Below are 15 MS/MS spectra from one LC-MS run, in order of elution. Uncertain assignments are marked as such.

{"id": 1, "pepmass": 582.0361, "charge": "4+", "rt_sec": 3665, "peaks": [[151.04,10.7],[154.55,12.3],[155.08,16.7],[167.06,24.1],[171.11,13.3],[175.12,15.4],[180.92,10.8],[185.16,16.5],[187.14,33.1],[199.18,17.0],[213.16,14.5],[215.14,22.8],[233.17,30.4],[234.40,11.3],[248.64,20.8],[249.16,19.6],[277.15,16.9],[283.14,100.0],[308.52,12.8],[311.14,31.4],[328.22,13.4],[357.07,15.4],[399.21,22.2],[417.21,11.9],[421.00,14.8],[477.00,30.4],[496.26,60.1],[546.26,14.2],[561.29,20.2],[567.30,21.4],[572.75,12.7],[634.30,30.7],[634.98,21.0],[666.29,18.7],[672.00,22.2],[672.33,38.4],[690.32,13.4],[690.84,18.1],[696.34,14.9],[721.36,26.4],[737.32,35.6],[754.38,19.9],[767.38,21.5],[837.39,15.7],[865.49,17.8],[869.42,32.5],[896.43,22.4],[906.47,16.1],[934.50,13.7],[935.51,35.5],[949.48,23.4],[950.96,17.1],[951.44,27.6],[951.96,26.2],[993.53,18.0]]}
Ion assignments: 175.12 -> y1 +R, 399.21 -> y3 +SH, 496.26 -> y4 +P, 248.64 -> y4 2+, 567.30 -> y5 +A, 696.34 -> y6 +E, 767.38 -> y7 +A, 896.43 -> y8 +E, 561.29 -> y10 2+ +PK, 754.38 -> y13 2+ +KEE, 546.26 -> y14 3+ +E, 869.42 -> y15 2+ +T, 950.96 -> y16 2+ +Y, 634.30 -> y16 3+, 672.00 -> y17 3+ +L, 311.14 -> b2 +YF, 283.14 -> a2, 672.33 -> y17 3+ isotope
Proposed sequence: YFLYTEKEEPKEAEAPSHR with an M+1 precursor
P(correct): 99%
Elemental formula: C105H154N26O34; Protein's organism: Aquifex aeolicus

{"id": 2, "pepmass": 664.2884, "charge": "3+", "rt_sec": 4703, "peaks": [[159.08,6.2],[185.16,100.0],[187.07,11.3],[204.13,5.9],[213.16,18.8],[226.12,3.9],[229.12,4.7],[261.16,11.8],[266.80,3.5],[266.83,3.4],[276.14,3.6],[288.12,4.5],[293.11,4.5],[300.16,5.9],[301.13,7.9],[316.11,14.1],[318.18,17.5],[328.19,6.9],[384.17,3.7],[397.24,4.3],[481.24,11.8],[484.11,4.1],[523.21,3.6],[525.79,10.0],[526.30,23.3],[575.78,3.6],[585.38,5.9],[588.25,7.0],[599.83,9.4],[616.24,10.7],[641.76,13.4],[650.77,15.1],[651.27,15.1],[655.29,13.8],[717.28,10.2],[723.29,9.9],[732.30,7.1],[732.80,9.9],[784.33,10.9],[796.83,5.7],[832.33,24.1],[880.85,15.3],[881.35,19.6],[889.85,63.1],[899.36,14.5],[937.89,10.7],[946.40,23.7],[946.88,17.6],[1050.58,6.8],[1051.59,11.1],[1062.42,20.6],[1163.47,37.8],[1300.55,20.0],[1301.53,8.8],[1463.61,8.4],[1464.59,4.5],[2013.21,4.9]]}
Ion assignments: 204.13 -> y2 +GK, 261.16 -> y3 +G, 318.18 -> y4 +G, 481.24 -> y5 +Y, 655.29 -> y6 +C(+71.04), 784.33 -> y7 +E, 899.36 -> y8 +D, 1062.42 -> y9 +Y, 1163.47 -> y10 +T, 650.77 -> y11 2+ +H, 732.30 -> y12 2+ +Y, 832.33 -> y14 2+ +AE, 889.85 -> y15 2+ +D, 946.40 -> y16 2+ +L, 213.16 -> b2 +VL, 328.19 -> b3 +D, 881.35 -> y8-H2O, 641.76 -> y11-H2O 2+, 723.29 -> y12-H2O 2+, 880.85 -> y15-H2O 2+, 937.89 -> y16-NH3 2+, 185.16 -> a2, 159.08 -> internal-DA-CO, 187.07 -> internal-DA, 229.12 -> internal-LD, 293.11 -> internal-EY, 300.16 -> internal-LDA, 301.13 -> internal-YH, 316.11 -> internal-DAE, 651.27 -> y11 2+ isotope, 732.80 -> y12 2+ isotope
Proposed sequence: VLDAEYHTYDEC(+71.04)YGGGK
P(correct): 90%
Elemental formula: C87H123N21O31S; Protein's organism: Aquifex aeolicus

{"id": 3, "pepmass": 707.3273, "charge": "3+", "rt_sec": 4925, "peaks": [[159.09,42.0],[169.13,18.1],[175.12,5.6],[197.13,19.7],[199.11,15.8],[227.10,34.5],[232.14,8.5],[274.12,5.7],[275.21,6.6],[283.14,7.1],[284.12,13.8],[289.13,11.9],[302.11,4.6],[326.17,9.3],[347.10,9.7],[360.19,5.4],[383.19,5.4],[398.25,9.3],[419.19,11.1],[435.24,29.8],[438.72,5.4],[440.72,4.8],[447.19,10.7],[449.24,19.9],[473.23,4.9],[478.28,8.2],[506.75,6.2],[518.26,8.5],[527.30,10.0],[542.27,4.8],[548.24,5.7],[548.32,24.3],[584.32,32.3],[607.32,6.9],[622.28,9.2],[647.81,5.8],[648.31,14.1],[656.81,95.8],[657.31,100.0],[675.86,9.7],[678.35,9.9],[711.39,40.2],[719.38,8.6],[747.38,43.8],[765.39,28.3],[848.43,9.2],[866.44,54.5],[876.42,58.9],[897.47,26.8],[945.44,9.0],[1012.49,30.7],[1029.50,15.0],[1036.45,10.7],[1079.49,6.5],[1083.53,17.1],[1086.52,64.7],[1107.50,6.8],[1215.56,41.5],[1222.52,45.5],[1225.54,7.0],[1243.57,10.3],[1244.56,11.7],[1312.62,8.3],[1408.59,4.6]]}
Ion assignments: 275.21 -> y2 +KK, 435.24 -> y3 +C(+57.02), 548.32 -> y4 +I, 711.39 -> y5 +Y, 897.47 -> y6 +W, 449.24 -> y6 2+, 1012.49 -> y7 +D, 506.75 -> y7 2+, 1083.53 -> y8 +A, 542.27 -> y8 2+, 1243.57 -> y9 +C(+57.02), 622.28 -> y9 2+, 398.25 -> b3 +RLQ, 527.30 -> b4 +E, 584.32 -> b5 +G, 747.38 -> b6 +Y, 876.42 -> b7 +E, 438.72 -> b7 2+, 1036.45 -> b8 +C(+57.02), 1107.50 -> b9 +A, 1222.52 -> b10 +D, 1408.59 -> b11 +W, 440.72 -> y6-NH3 2+, 1225.54 -> y9-H2O, 719.38 -> a6, 848.43 -> a7, 1079.49 -> a9, 274.12 -> internal-IC(+57.02), 289.13 -> internal-C(+57.02)K, 302.11 -> internal-DW, 347.10 -> internal-C(+57.02)AD, 159.09 -> imm(W)
Proposed sequence: RLQEGYEC(+57.02)ADWYIC(+57.02)KK with an M+1 precursor
P(correct): 99%
Elemental formula: C93H139N25O28S2; Protein's organism: Aquifex aeolicus

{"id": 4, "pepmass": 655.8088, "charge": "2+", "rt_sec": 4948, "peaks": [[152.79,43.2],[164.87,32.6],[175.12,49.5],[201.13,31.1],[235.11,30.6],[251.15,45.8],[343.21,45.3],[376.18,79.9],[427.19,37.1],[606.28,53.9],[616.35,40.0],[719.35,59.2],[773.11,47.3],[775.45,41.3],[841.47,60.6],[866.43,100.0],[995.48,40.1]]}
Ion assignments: 376.18 -> y4, 606.28 -> y6 +TE, 719.35 -> y7 +L, 866.43 -> y8 +F, 995.48 -> y9 +E, 427.19 -> b4-H2O
Proposed sequence: ESVEFLTEN(+0.98)GGK
P(correct): 80%
Not ruled out: other (20%)

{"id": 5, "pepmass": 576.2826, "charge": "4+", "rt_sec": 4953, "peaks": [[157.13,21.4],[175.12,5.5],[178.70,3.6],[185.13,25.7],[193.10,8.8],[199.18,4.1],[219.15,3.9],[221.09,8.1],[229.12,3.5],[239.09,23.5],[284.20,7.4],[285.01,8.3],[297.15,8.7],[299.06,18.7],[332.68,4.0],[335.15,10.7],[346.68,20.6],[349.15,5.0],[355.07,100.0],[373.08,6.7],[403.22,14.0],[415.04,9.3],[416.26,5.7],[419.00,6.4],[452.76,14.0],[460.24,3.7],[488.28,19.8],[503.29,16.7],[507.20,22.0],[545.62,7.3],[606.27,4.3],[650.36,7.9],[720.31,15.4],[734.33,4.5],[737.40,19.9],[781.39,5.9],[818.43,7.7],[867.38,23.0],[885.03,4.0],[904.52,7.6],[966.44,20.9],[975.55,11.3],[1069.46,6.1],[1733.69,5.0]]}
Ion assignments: 175.12 -> y1 +R, 416.26 -> y3 +LQ, 503.29 -> y4 +S, 650.36 -> y5 +F, 737.40 -> y6 +S, 1069.46 -> y9 +N(+0.98)GC(+57.02), 297.15 -> b5 2+, 346.68 -> b6 2+ +V, 403.22 -> b7 2+ +I, 904.52 -> b8 +V, 452.76 -> b8 2+, 975.55 -> b9 +A, 488.28 -> b9 2+, 284.20 -> internal-IVA
Proposed sequence: RQGHNVIVAPC(+57.02)N(+0.98)GC(+57.02)SFSLQR with an M+1 precursor
P(correct): 85%
Not ruled out: other (15%)
Elemental formula: C95H153N33O30S2; Protein's organism: Aquifex aeolicus

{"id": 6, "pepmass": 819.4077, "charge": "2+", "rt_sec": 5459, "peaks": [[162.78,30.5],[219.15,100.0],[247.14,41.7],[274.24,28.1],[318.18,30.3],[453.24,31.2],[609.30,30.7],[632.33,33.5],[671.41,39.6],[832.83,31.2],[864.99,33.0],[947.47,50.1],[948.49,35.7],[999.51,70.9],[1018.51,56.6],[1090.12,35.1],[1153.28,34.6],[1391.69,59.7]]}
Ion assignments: 632.33 -> y5, 947.47 -> y8 +SLD, 1018.51 -> y9 +A, 1391.69 -> y14, 247.14 -> b2 +FV, 318.18 -> b3 +A, 219.15 -> a2
Proposed sequence: FVASGGTASLDSAIE(+57.02)R
P(correct): 35%
Not ruled out: other (65%)

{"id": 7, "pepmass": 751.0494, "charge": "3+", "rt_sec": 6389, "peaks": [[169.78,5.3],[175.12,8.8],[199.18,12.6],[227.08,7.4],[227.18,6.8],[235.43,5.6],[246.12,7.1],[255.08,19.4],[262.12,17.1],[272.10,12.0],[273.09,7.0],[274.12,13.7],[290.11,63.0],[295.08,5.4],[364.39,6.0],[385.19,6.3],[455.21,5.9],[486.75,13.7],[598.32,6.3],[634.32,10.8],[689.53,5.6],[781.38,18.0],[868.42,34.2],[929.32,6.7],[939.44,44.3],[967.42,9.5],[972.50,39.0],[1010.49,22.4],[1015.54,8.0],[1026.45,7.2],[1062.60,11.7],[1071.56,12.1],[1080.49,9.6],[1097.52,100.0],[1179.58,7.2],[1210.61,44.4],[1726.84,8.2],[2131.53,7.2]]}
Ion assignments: 972.50 -> y8, 486.75 -> y8 2+, 1071.56 -> y9 +V, 967.42 -> b8, 1080.49 -> b9 +L, 1179.58 -> b10 +V, 1015.54 -> y17-H2O 2+
Proposed sequence: SDKEAYC(+57.02)LLVVPDEIKNEK with an M+1 precursor
P(correct): 60%
Not ruled out: other (40%)

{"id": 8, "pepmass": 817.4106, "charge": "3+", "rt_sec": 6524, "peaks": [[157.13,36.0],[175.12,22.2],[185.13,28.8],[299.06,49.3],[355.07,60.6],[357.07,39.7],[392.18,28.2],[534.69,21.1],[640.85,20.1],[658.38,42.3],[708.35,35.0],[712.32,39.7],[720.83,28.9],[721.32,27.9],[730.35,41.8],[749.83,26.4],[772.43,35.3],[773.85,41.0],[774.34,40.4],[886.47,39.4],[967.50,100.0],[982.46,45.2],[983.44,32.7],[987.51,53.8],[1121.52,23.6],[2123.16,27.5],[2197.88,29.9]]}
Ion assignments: 658.38 -> y6, 772.43 -> y7 +N, 886.47 -> y8 +N, 987.51 -> y9 +T, 185.13 -> b2 +AL, 1121.52 -> b11, 157.13 -> a2
Proposed sequence: ALEFSKEN(+0.98)GGSVELTNNPVESVK with an M+1 precursor
P(correct): 90%
Elemental formula: C105H169N27O40; Protein's organism: Aquifex aeolicus

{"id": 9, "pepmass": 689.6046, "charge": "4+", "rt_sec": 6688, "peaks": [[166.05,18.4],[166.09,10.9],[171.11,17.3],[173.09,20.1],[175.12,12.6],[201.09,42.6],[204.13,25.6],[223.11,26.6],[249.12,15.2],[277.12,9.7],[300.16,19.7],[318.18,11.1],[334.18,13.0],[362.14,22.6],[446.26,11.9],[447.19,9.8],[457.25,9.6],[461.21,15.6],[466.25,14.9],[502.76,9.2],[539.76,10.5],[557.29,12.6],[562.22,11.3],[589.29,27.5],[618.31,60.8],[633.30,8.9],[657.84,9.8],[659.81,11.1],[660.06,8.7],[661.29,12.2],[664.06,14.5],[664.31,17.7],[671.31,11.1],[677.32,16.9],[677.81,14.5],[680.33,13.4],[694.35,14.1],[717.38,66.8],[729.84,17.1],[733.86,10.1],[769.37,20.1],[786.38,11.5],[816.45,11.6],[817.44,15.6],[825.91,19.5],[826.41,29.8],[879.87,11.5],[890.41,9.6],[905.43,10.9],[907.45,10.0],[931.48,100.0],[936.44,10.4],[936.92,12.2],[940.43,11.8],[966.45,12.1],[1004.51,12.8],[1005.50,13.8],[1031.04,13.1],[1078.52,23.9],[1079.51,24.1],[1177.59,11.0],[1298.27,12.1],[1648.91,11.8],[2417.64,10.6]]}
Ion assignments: 175.12 -> y1 +R, 966.45 -> y8, 677.32 -> y11 2+ +SHY, 733.86 -> y12 2+ +L, 769.37 -> y13 2+ +A, 825.91 -> y14 2+ +I, 694.35 -> b6, 905.43 -> b8 +PN, 1004.51 -> b9 +V, 502.76 -> b9 2+, 223.11 -> a2, 826.41 -> y14 2+ isotope
Proposed sequence: SYSEKVPNVVIALSHYSTTHTTYR with an M+2 precursor
P(correct): 90%
Elemental formula: C123H189N33O39; Protein's organism: Aquifex aeolicus

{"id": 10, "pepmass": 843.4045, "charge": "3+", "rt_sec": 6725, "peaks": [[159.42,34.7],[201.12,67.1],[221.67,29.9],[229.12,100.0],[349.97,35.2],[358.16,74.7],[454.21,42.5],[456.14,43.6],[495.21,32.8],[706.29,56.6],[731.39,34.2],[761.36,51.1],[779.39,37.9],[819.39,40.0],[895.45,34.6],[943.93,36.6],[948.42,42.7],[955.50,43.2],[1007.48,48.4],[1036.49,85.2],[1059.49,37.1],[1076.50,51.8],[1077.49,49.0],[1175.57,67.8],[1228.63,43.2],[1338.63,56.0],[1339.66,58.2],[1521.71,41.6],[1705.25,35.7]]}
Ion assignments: 454.21 -> y3 +FC(+57.02)K, 706.29 -> y5 +HD, 819.39 -> y6 +I, 948.42 -> y7 +E, 943.93 -> y15 2+, 229.12 -> b2 +VE, 358.16 -> b3 +E, 1007.48 -> b9, 1175.57 -> b11 +PA, 1338.63 -> b12 +Y, 201.12 -> a2
Proposed sequence: VEEVALNHDPAYIQEIHDFC(+57.02)K with an M+1 precursor
P(correct): 95%
Elemental formula: C112H167N29O36S; Protein's organism: Aquifex aeolicus

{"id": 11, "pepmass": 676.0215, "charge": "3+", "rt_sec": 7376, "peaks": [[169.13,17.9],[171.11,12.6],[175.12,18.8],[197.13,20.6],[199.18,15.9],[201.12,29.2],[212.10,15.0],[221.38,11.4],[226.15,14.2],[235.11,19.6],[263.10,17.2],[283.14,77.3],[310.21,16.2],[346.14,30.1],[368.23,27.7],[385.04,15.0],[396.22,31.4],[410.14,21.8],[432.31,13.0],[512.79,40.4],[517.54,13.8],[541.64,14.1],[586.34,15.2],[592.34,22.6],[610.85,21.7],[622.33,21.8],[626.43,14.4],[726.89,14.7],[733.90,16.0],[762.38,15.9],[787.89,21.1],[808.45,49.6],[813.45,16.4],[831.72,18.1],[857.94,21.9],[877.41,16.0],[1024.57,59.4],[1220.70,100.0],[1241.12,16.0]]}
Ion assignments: 175.12 -> y1 +R, 626.43 -> y5, 1024.57 -> y9, 512.79 -> y9 2+, 1220.70 -> y11 +PV, 610.85 -> y11 2+, 808.45 -> y16 2+, 263.10 -> b2 +DF, 410.14 -> b3 +M(+15.99), 368.23 -> y3-NH3, 235.11 -> a2, 169.13 -> internal-PV-CO, 197.13 -> internal-PV, 212.10 -> internal-PGG, 283.14 -> internal-PGGA, 310.21 -> internal-LPV, 396.22 -> internal-PGGAL
Proposed sequence: DFM(+15.99)PGGALPVPEGDKIIPR with an M+1 precursor
P(correct): 90%
Elemental formula: C91H145N23O27S; Protein's organism: Aquifex aeolicus

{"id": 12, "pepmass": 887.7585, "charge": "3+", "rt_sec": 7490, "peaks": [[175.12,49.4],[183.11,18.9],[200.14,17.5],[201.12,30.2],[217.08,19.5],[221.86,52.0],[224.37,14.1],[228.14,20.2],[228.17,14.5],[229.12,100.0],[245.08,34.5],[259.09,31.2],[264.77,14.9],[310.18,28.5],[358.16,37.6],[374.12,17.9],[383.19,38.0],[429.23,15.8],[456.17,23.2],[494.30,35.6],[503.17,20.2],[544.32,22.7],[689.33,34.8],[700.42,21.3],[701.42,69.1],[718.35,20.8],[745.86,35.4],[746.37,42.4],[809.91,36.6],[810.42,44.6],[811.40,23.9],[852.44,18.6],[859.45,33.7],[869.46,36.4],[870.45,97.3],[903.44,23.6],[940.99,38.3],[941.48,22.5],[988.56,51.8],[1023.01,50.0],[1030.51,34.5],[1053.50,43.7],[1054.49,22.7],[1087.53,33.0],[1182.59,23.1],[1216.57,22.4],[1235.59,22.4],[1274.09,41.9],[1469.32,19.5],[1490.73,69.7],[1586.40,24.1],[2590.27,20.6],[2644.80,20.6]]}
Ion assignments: 310.18 -> y2 +YK, 494.30 -> y4 +AI, 988.56 -> y8, 1490.73 -> y12, 745.86 -> y12 2+, 809.91 -> y13 2+ +K, 859.45 -> y14 2+ +V, 940.99 -> y15 2+ +Y, 229.12 -> b2 +ID, 358.16 -> b3 +E, 201.12 -> a2, 456.17 -> internal-EYY, 810.42 -> y13 2+ isotope
Proposed sequence: IDEEEYYVKPMNC(+57.02)PFHIAIYK with an M+2 precursor
P(correct): 90%
Elemental formula: C123H179N27O35S2; Protein's organism: Aquifex aeolicus

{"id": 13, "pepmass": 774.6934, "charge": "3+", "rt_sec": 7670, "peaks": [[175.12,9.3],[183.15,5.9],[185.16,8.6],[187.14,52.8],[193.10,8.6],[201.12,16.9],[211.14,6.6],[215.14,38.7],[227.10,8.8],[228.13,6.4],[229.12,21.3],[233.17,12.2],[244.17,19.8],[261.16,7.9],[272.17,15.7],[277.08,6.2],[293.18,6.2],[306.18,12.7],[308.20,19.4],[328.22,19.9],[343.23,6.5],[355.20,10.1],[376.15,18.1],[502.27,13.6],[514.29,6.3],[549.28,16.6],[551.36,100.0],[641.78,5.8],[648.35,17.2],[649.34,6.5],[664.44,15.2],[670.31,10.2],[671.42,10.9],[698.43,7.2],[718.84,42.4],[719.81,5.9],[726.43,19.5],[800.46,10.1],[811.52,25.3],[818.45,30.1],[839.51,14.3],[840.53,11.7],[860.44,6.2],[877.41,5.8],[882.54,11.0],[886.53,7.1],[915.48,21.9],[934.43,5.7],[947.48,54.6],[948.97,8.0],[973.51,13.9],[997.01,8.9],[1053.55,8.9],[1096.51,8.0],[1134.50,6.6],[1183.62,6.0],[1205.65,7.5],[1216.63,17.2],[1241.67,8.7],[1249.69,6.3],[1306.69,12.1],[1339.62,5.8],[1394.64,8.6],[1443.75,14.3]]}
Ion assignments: 175.12 -> y1 +R, 272.17 -> y2 +P, 549.28 -> y4 +NY, 648.35 -> y5 +V, 818.45 -> y7 +GL, 261.16 -> b2 +FL, 233.17 -> a2
Proposed sequence: FLDETGTTYEDTEGLVNYPR with an M+2 precursor
P(correct): 90%
Elemental formula: C102H150N24O38; Protein's organism: Aquifex aeolicus

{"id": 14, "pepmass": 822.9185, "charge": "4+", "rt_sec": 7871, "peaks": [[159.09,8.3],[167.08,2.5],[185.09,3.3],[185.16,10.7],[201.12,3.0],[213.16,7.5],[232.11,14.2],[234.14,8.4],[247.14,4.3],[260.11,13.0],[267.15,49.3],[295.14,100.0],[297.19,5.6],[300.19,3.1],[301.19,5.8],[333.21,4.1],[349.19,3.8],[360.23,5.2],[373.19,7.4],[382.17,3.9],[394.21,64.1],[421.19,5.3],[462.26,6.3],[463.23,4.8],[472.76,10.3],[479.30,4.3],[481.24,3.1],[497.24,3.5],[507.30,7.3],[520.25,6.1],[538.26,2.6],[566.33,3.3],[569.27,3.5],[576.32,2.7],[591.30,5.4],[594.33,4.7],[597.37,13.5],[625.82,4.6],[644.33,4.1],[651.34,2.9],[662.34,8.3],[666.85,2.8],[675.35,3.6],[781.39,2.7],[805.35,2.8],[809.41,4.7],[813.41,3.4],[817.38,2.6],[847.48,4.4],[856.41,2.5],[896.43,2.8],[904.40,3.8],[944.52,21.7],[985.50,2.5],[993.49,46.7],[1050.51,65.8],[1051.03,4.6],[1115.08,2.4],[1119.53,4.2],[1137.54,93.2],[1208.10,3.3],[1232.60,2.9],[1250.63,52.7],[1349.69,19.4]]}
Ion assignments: 301.19 -> y3 +PGK, 597.37 -> y6 +PAK, 944.52 -> y9 +PSY, 472.76 -> y9 2+, 260.11 -> b2 +C(+57.02)V, 373.19 -> b3 +I, 569.27 -> b5-H2O, 856.41 -> b7-H2O, 232.11 -> a2, 159.09 -> imm(W)
Proposed sequence: C(+57.02)VIVDTWWQTETGAHMITTIPSYPAKPGK with an M+1 precursor
P(correct): 50%
Not ruled out: C(+57.02)VIVDTWWQ(+0.98)TETGAHMITTIPSYPAKPGK (5%); other (45%)

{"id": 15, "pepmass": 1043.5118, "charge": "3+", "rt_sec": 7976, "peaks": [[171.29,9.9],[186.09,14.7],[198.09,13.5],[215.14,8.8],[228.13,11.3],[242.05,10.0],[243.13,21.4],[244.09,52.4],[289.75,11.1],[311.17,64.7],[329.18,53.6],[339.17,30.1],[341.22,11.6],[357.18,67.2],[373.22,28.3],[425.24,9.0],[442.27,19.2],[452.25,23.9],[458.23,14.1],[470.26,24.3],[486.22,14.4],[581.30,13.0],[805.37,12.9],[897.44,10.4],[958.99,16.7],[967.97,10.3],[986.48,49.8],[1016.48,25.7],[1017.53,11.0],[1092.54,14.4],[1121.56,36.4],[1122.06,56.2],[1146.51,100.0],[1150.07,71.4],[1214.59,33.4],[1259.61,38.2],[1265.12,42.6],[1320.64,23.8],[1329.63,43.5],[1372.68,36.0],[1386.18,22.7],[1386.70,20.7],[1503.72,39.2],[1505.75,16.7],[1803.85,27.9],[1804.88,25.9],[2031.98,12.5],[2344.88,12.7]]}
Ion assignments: 373.22 -> y3 +PTR, 986.48 -> y8, 1146.51 -> y9 +C(+57.02), 1259.61 -> y10 +I, 1372.68 -> y11 +L, 1503.72 -> y12 +M, 1803.85 -> y15 +SNV, 958.99 -> y16 2+ +I, 2031.98 -> y17 +D, 1016.48 -> y17 2+, 1121.56 -> y19 2+ +PI, 1150.07 -> y20 2+ +G, 1214.59 -> y21 2+ +E, 1265.12 -> y22 2+ +T, 1329.63 -> y23 2+ +E, 1386.18 -> y24 2+ +I, 244.09 -> b3 +EGG, 357.18 -> b4 +I, 470.26 -> b5 +I, 1320.64 -> y23-H2O 2+, 339.17 -> b4-H2O, 452.25 -> b5-H2O, 581.30 -> b6-H2O, 329.18 -> a4, 442.27 -> a5, 215.14 -> internal-IE-CO, 228.13 -> internal-GGI, 243.13 -> internal-IE, 341.22 -> internal-GGII, 1122.06 -> y19 2+ isotope
Proposed sequence: EGGIIETEGPIDISNVMLIC(+57.02)PNC(+57.02)NKPTR with an M+1 precursor
P(correct): 99%
Elemental formula: C131H219N37O45S3; Protein's organism: Aquifex aeolicus

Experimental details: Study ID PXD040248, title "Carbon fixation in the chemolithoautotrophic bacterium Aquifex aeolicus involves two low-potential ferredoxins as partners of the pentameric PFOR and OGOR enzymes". The biological source of the sample is Aquifex aeolicus. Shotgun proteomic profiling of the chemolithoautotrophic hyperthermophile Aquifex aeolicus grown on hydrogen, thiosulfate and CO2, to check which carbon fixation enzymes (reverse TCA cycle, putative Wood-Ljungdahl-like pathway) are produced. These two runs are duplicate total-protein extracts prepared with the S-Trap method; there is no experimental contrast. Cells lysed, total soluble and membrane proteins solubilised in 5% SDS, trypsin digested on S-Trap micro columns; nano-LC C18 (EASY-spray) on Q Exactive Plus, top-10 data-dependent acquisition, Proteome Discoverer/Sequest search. Proteins were digested with trypsin. Fragmentation technique: HCD.